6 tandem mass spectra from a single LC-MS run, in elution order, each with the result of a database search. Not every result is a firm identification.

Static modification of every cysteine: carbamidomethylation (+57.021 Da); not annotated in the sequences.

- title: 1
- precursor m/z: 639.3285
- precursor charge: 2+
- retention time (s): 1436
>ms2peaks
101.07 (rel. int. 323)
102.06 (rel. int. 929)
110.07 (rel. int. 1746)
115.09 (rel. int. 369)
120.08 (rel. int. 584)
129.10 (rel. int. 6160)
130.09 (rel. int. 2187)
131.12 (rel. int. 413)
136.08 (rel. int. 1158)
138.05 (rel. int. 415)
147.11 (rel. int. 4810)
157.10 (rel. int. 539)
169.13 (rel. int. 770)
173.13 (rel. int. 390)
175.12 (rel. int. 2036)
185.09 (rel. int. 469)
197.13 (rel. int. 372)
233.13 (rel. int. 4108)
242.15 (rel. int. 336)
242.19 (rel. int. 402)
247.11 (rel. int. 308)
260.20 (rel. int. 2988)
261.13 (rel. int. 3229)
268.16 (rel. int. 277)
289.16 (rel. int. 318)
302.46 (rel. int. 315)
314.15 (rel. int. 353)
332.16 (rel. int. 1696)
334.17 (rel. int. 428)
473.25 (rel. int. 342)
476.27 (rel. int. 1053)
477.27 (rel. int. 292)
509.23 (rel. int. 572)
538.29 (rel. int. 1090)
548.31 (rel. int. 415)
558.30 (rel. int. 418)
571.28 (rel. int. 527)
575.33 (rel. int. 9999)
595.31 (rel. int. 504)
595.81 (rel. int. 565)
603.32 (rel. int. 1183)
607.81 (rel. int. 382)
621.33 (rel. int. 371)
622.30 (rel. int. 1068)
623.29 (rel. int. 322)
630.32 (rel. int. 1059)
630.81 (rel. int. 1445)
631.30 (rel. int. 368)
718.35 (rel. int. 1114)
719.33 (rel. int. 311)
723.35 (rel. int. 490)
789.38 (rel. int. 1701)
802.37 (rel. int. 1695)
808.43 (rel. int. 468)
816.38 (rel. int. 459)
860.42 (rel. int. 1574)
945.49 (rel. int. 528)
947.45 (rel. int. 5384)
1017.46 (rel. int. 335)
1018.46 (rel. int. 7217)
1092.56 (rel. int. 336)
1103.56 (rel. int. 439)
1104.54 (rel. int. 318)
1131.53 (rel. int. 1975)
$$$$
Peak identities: 110.07 imm. H; 120.08 imm. F; 129.10 y1-H2O; 130.09 y1-NH3; 136.08 imm. Y; 147.11 y1; 157.10 a2; 185.09 b2; 242.19 y2-H2O; 260.20 y2; 314.15 b3-H2O; 332.16 b3; 473.25 y7²⁺; 509.23 b8²⁺; 595.31 y9²⁺; 630.32 precursor-NH3²⁺; 808.43 y6; 816.38 internal PFHDRY; 945.49 y7; 1017.46 b8; 1018.46 b8+i; 1092.56 y8
Best hit: SPFHDRYNLK isolated at M+1
Assignment confidence: confident
Modified residues: none
Molecular formula: C58H85N17O16
Calculated mass: 1275.6360 Da

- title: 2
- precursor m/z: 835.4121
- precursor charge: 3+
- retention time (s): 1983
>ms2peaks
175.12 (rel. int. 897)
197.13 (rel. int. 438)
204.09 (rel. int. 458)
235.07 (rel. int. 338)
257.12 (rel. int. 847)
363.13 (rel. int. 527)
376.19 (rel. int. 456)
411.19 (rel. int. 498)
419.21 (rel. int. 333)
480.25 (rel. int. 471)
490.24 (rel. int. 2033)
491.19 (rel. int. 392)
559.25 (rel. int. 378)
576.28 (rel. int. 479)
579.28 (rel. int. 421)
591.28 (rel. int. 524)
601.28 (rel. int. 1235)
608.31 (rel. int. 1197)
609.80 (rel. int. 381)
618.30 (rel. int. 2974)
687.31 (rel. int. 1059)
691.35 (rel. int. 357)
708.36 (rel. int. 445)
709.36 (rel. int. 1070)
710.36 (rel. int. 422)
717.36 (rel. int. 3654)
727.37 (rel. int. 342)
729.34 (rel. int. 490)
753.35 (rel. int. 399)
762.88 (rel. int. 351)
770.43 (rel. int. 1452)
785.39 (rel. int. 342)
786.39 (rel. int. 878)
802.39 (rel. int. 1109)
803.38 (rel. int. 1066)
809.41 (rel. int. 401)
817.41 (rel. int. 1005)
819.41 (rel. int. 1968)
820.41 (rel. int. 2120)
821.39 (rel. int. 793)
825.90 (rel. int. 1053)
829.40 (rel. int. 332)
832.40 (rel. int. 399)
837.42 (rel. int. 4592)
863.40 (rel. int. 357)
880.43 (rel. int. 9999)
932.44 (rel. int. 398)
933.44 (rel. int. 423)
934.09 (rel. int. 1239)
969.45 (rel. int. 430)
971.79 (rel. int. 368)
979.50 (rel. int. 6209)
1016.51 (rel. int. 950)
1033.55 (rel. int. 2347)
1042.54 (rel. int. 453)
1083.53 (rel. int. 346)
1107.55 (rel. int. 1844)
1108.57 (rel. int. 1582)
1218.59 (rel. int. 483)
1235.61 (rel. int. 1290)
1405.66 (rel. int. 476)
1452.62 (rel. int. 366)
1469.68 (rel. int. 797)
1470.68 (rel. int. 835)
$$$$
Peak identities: 175.12 y1; 197.13 internal PV; 235.07 internal SM[Oxidation]; 257.12 internal QQ; 363.13 internal SM[Oxidation]Q; 376.19 y3; 419.21 b7²⁺; 480.25 b4; 490.24 y4; 491.19 internal SM[Oxidation]QQ; 559.25 internal PVSM[Oxidation]Q; 591.28 b5-NH3; 608.31 b5; 618.30 y5; 687.31 internal PVSM[Oxidation]QQ; 691.35 b6-H2O; 709.36 b6; 717.36 y6; 803.38 b14-NH3²⁺; 819.41 b7-H2O; 820.41 b7-H2O+i; 837.42 b7; 863.40 y7-NH3; 880.43 y7; 979.50 y8; 1016.51 b9-NH3; 1033.55 b9; 1107.55 y9; 1218.59 y10-NH3; 1235.61 y10; 1469.68 y12; 1470.68 y12+i
Best hit: QTHLQTQPVSM[Oxidation]QQVYVQNSNR isolated at M+2
Assignment confidence: confident
Modified residues: oxidation on M11
Molecular formula: C104H168N34O36S
Calculated mass: 2501.2081 Da
Source protein: Uncharacterized protein (A0A7M6W8J7)

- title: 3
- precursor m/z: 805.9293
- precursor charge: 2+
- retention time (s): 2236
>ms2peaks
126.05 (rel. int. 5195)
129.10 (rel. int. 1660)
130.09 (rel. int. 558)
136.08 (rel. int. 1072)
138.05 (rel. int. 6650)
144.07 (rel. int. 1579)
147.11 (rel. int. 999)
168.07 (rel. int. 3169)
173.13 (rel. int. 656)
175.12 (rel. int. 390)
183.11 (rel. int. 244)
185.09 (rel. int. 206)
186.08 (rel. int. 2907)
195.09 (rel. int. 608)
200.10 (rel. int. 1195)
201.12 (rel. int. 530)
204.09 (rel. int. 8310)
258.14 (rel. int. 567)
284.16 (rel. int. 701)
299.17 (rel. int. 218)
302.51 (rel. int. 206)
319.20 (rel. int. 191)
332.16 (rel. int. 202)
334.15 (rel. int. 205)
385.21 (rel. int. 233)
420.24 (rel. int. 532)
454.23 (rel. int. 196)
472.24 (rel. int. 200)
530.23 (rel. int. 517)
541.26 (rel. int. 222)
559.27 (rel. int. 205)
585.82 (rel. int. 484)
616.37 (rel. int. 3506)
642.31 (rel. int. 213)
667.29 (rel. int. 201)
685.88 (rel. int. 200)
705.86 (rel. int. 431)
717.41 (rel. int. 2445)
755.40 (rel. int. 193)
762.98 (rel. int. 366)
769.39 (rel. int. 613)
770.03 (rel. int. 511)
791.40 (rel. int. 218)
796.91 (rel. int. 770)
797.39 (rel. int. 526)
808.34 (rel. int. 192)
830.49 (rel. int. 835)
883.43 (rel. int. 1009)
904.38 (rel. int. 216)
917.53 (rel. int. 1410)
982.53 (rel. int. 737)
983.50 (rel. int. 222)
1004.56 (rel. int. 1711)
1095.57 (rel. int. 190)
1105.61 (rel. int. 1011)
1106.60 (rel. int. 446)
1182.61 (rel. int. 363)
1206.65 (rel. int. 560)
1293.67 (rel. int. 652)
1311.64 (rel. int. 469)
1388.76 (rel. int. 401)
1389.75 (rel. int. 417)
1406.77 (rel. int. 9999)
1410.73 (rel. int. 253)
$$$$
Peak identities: no assignments
Best hit: unidentified

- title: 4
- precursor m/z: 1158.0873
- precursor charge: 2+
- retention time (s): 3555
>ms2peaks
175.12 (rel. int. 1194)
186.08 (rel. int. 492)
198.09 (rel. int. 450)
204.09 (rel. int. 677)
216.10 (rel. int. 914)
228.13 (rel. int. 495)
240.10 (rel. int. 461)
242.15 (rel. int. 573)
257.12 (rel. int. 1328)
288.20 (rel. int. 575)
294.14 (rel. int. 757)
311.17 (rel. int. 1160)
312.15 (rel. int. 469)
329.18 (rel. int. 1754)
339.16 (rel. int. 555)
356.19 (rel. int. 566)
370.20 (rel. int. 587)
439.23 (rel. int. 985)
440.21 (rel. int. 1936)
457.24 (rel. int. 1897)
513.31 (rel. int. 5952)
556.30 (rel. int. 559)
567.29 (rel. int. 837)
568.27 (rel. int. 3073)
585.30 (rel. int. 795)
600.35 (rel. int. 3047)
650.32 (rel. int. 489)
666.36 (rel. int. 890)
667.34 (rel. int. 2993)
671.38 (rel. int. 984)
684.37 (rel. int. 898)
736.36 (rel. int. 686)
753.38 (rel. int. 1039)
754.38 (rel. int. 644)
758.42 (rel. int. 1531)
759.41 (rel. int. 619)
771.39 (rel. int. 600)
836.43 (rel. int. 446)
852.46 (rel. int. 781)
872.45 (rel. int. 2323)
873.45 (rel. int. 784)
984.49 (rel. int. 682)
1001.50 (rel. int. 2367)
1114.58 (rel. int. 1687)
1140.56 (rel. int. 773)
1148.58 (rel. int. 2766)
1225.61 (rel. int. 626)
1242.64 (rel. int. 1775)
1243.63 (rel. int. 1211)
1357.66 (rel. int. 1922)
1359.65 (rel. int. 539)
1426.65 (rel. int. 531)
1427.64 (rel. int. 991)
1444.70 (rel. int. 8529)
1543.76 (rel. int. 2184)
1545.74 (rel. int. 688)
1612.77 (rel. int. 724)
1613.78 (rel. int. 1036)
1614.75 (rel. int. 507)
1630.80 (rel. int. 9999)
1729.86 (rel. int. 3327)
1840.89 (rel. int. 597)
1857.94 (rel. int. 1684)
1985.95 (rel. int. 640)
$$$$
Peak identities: 175.12 y1; 198.09 b2-H2O; 216.10 b2; 228.13 internal QV; 242.15 internal IQ; 257.12 internal QQ; 288.20 y2; 311.17 b3-H2O; 312.15 b3-NH3; 329.18 b3; 356.19 internal QQV; 370.20 internal IQQ; 439.23 b4-H2O; 440.21 b4-NH3; 457.24 b4; 513.31 y4; 567.29 b5-H2O; 568.27 b5-NH3; 585.30 b5; 600.35 y5; 666.36 b6-H2O; 667.34 b6-NH3; 671.38 y6; 684.37 b6; 753.38 b7-H2O; 754.38 b7-NH3; 758.42 y7; 771.39 b7; 852.46 b8-H2O; 872.45 y8; 1001.50 y9; 1114.58 y10; 1148.58 precursor-H2O²⁺; 1225.61 y11-NH3; 1242.64 y11; 1357.66 y12; 1444.70 y13; 1543.76 y14; 1612.77 y15-H2O; 1613.78 y15-NH3; 1630.80 y15; 1729.86 y16; 1840.89 y17-NH3; 1857.94 y17
Best hit: QSIQQVSVSDQLENSASPQLR isolated at M+1
Assignment confidence: confident
Modified residues: none
Molecular formula: C95H160N30O37
Calculated mass: 2313.1561 Da

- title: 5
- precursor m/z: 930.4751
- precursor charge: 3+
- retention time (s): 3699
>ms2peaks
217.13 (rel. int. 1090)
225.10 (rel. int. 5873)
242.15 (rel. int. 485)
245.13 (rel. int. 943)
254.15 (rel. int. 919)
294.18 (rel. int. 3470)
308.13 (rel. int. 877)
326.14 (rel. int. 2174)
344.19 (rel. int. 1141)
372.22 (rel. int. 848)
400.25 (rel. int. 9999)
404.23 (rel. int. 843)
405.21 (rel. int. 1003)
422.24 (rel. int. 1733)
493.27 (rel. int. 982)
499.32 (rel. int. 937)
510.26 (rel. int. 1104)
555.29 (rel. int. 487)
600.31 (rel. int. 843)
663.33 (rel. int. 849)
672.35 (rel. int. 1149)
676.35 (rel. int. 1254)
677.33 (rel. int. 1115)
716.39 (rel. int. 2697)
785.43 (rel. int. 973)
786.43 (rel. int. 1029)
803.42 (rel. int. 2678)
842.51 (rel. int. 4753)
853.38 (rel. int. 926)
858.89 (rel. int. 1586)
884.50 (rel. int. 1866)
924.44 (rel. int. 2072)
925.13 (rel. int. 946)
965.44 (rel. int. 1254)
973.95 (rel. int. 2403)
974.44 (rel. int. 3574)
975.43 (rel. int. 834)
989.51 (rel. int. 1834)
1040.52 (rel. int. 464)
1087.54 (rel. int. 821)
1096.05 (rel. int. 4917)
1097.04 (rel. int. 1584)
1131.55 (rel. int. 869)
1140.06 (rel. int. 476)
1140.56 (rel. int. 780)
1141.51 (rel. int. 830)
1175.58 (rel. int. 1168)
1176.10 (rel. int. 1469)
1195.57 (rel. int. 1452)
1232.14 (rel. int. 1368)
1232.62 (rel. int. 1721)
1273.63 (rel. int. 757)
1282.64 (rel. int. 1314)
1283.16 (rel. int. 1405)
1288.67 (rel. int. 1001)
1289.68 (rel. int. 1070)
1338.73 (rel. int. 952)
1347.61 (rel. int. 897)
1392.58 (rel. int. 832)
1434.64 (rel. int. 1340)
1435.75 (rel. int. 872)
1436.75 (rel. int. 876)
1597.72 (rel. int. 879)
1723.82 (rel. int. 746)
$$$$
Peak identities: 217.13 internal PF-CO; 225.10 b2; 245.13 internal PF; 254.15 internal VPG; 308.13 b3-H2O; 326.14 b3; 344.19 internal VPF; 400.25 y4; 499.32 y5; 510.26 b5; 677.33 b13²⁺; 842.51 y8; 858.89 b16²⁺; 965.44 b18-NH3²⁺; 973.95 b18²⁺; 974.44 b18²⁺+i; 1040.52 y19²⁺; 1096.05 y20-NH3²⁺; 1131.55 y21-NH3²⁺; 1140.06 y21²⁺; 1140.56 y21²⁺+i; 1175.58 y22²⁺; 1232.14 y23²⁺; 1273.63 y24-H2O²⁺; 1282.64 y24²⁺; 1435.75 y13; 1436.75 y13+i
Best hit: SHTLAAQAHQNGHFTDMVPFVVPGVK isolated at M+1
Assignment confidence: fairly confident
Modified residues: none
Molecular formula: C125H190N36O35S
Calculated mass: 2787.3915 Da
Source protein: acetyl-CoA C-acyltransferase (100115579, A0A7M7GBC1)

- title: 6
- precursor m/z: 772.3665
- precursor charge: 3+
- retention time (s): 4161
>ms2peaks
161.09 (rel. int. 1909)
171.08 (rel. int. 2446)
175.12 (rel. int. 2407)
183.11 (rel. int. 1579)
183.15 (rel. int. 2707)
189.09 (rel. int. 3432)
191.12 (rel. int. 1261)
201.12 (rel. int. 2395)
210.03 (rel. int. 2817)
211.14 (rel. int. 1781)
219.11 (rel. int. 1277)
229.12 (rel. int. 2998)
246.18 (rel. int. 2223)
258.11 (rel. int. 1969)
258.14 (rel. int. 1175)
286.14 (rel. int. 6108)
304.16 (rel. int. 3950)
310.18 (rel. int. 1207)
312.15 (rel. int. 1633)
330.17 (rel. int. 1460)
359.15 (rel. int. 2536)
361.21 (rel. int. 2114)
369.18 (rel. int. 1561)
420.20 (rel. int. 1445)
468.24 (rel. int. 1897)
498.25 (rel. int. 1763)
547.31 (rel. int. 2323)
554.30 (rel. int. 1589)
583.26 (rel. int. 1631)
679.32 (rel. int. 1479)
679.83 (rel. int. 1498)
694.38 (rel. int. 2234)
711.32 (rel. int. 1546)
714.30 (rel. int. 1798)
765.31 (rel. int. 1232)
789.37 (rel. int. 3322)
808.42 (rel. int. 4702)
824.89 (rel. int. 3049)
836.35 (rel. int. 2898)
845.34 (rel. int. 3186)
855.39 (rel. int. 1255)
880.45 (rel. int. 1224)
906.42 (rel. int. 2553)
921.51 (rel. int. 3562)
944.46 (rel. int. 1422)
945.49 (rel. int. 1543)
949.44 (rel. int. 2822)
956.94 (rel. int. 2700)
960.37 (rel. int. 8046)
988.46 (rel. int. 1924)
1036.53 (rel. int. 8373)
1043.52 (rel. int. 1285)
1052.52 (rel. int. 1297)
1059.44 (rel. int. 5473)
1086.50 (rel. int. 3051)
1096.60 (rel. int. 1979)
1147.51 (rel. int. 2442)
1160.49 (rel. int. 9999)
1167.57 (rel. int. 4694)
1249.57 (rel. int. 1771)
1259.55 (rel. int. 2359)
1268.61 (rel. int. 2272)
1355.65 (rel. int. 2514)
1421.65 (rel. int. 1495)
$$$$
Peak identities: 175.12 y1; 201.12 a2; 229.12 b2; 258.14 internal GVT; 304.16 y2; 312.15 b3-H2O; 330.17 b3; 711.32 y12²⁺; 765.31 y6; 789.37 y14²⁺; 824.89 y15²⁺; 836.35 y7; 906.42 y16²⁺; 949.44 y8; 956.94 y17²⁺; 1086.50 y9; 1249.57 y10; 1421.65 y12
Best hit: LDTATYAGVTAYHLASCVDER isolated at M+2
Assignment confidence: confident
Modified residues: only the fixed ones
Molecular formula: C99H153N27O35S
Calculated mass: 2312.0743 Da
Source protein: RHD domain-containing protein (A0A7M7QEE1)

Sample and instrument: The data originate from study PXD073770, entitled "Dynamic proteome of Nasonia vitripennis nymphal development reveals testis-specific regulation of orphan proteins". The sample was taken from Nasonia vitripennis. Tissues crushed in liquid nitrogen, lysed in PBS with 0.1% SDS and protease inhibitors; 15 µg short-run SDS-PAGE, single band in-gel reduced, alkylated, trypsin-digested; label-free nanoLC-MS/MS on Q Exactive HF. Digestion: trypsin. The peptides were measured on Q Exactive HF.